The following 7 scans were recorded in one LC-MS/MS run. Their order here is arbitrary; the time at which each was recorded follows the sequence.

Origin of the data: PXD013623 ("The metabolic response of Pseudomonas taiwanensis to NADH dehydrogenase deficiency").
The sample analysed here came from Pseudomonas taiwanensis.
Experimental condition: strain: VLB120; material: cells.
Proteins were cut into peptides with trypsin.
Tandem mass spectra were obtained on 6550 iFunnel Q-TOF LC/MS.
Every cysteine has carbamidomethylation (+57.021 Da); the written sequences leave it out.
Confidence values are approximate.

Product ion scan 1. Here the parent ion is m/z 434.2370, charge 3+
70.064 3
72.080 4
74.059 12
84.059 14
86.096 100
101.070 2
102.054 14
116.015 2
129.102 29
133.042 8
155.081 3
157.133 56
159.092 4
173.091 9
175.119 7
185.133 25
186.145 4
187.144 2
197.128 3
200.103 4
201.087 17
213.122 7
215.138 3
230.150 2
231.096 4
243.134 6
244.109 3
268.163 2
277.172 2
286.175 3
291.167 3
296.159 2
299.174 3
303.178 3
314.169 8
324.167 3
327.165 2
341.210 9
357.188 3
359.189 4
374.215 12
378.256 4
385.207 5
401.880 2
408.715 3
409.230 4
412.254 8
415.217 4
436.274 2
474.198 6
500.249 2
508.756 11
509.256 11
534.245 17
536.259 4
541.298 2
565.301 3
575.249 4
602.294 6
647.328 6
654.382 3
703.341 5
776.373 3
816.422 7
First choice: IVQALELCAQR [99%]
Assigned peaks: 175.119 y1 +R, 303.178 y2 +Q, 374.215 y3 +A, 534.245 y4 +C, 647.328 y5 +L, 324.167 y5^2+, 776.373 y6 +E, 412.254 b4, 654.382 b6 +LE, 357.188 y3-NH3, 536.259 y9-NH3^2+, 296.159 int(ALE-H2O), 299.174 int(VQA), 314.169 int(ALE), 72.080 V immonium, 86.096 L/I immonium, 101.070 Q immonium, 102.054 E immonium, 133.042 C(cam) immonium
Recorded at 26.0 min

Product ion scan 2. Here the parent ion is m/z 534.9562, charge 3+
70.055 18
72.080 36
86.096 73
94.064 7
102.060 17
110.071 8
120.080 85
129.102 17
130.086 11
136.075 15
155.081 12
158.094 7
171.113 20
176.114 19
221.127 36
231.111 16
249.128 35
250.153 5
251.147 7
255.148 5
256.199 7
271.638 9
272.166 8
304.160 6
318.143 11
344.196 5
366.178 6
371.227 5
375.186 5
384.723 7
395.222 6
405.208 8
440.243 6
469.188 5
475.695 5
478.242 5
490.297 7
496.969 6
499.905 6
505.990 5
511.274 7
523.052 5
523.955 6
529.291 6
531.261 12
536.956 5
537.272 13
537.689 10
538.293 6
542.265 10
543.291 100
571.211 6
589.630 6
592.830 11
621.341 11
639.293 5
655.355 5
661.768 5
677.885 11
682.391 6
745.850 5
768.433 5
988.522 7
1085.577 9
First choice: FTLGVPGYLIHGSNK [99%]
Assigned peaks: 405.208 y4, 542.265 y5 +H, 271.638 y5^2+, 655.355 y6 +I, 768.433 y7 +L, 384.723 y7^2+, 988.522 y9 +GY, 1085.577 y10 +P, 543.291 y10^2+, 592.830 y11^2+ +V, 621.341 y12^2+ +G, 677.885 y13^2+ +L, 249.128 b2 +FT, 129.102 y1-H2O, 130.086 y1-NH3, 231.111 b2-H2O, 344.196 b3-H2O, 221.127 a2, 529.291 precursor-NH3^3+, 155.081 int(PG), 171.113 int(LG), 318.143 int(PGY), 371.227 int(TLGV), 72.080 V immonium, 86.096 L/I immonium, 110.071 H immonium, 120.080 F immonium, 136.075 Y immonium
Recorded at 48.3 min

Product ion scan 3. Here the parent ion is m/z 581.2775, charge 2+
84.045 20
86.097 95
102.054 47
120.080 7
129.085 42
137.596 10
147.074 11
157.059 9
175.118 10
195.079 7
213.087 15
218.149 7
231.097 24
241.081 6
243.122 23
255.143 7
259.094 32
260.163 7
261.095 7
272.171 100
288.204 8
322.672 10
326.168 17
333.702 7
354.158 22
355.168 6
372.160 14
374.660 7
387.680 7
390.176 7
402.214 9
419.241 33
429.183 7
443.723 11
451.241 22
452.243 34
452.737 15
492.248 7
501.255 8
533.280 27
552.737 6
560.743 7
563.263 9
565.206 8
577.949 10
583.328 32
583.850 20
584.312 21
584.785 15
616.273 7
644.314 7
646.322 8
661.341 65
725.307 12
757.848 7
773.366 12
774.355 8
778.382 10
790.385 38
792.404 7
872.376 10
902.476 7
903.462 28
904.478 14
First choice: EELEQNFPR [99%]
Assigned peaks: 175.118 y1 +R, 272.171 y2 +P, 419.241 y3 +F, 533.280 y4 +N, 661.341 y5 +Q, 790.385 y6 +E, 903.462 y7 +L, 452.243 y7^2+, 259.094 b2 +EE, 255.143 y2-NH3, 402.214 y3-NH3, 644.314 y5-NH3, 773.366 y6-NH3, 443.723 y7-NH3^2+, 241.081 b2-H2O, 725.307 b6-H2O, 872.376 b7-H2O, 102.054 a1, 231.097 a2, 390.176 int(QNF), 84.045 E-H2O immonium, 86.097 L/I immonium, 120.080 F immonium
Recorded at 14.9 min

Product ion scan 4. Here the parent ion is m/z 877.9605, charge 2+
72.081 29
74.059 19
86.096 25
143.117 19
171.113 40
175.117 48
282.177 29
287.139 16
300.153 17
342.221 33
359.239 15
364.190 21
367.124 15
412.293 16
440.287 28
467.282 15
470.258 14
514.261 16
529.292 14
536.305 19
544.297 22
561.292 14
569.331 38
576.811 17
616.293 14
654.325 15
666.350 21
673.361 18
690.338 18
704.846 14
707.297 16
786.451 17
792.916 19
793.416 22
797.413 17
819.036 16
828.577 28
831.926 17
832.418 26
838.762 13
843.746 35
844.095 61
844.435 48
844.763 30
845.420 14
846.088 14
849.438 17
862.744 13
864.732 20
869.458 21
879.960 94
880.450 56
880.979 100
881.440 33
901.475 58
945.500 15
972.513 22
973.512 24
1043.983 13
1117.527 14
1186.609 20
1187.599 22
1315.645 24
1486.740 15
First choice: VAVGLEDVADLQADLAR [99%]
Assigned peaks: 175.117 y1 +R, 359.239 y3 +LA, 673.361 y6 +QAD, 786.451 y7 +L, 901.475 y8 +D, 972.513 y9 +A, 1186.609 y11 +DV, 1315.645 y12 +E, 792.916 y15^2+ +VGL, 171.113 b2 +VA, 440.287 b5 +VGL, 569.331 b6 +E, 666.350 b7-H2O, 143.117 a2, 412.293 a5, 869.458 precursor-NH3^2+, 300.153 int(GLE), 72.081 V immonium, 86.096 L/I immonium, 793.416 y15^2+ 13C, 973.512 y9 13C
Recorded at 60.1 min

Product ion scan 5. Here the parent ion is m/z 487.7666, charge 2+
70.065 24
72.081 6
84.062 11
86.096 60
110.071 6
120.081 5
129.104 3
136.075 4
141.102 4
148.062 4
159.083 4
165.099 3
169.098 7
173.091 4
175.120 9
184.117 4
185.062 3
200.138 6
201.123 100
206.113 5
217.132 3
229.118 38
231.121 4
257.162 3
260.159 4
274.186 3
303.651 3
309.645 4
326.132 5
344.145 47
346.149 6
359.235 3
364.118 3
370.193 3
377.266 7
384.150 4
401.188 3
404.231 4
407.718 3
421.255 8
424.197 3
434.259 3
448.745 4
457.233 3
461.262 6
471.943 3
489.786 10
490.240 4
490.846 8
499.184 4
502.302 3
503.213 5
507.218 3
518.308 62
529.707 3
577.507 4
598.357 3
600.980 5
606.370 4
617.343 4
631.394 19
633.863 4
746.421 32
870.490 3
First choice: DLDIPFVR [99%]
Assigned peaks: 175.120 y1 +R, 274.186 y2 +V, 421.255 y3 +F, 518.308 y4 +P, 631.394 y5 +I, 746.421 y6 +D, 229.118 b2 +DL, 344.145 b3 +D, 457.233 b4 +I, 257.162 y2-NH3, 404.231 y3-NH3, 326.132 b3-H2O, 201.123 a2, 70.065 P immonium, 72.081 V immonium, 86.096 L/I immonium, 120.081 F immonium
Recorded at 50.6 min

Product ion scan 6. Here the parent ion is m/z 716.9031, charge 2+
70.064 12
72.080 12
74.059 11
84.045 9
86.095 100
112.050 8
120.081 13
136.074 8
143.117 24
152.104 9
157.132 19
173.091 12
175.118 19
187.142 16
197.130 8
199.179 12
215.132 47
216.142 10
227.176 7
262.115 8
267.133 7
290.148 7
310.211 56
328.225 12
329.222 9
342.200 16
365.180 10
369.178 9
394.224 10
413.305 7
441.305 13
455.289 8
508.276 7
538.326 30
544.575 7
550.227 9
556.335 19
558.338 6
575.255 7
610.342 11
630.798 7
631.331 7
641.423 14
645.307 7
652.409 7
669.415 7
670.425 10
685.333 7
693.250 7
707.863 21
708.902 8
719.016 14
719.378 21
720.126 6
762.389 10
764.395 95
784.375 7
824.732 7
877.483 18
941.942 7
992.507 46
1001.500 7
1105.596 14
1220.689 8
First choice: LTLLDLPYTLDR [99%]
Assigned peaks: 175.118 y1 +R, 290.148 y2 +D, 764.395 y6, 877.483 y7 +L, 992.507 y8 +D, 1105.596 y9 +L, 328.225 b3 +LTL, 441.305 b4 +L, 556.335 b5 +D, 669.415 b6 +L, 197.130 b2-H2O, 310.211 b3-H2O, 538.326 b5-H2O, 187.142 a2, 641.423 a6, 199.179 int(LL-CO), 227.176 int(LL), 455.289 int(LLDL), 70.064 P immonium, 74.059 T immonium, 86.095 L/I immonium, 136.074 Y immonium
Recorded at 68.7 min

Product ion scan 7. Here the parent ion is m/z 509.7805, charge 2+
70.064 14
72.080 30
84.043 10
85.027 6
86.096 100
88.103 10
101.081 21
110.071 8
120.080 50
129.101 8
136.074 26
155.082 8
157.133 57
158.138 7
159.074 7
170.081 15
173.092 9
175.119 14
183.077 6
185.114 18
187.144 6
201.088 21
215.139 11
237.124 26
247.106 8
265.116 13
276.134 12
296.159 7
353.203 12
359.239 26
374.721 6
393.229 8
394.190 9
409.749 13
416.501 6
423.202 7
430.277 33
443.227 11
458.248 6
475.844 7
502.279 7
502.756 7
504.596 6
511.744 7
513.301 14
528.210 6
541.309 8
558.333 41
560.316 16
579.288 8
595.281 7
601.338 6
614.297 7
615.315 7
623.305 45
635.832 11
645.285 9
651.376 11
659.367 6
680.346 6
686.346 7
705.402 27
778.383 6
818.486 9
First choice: EALFQAALR [90%]
Assigned peaks: 175.119 y1 +R, 359.239 y3 +AL, 430.277 y4 +A, 558.333 y5 +Q, 705.402 y6 +F, 353.203 y6^2+, 818.486 y7 +L, 409.749 y7^2+, 201.088 b2 +EA, 541.309 y5-NH3, 183.077 b2-H2O, 296.159 b3-H2O, 443.227 b4-H2O, 173.092 a2, 276.134 int(FQ), 84.043 E-H2O immonium, 86.096 L/I immonium, 120.080 F immonium
Recorded at 33.4 min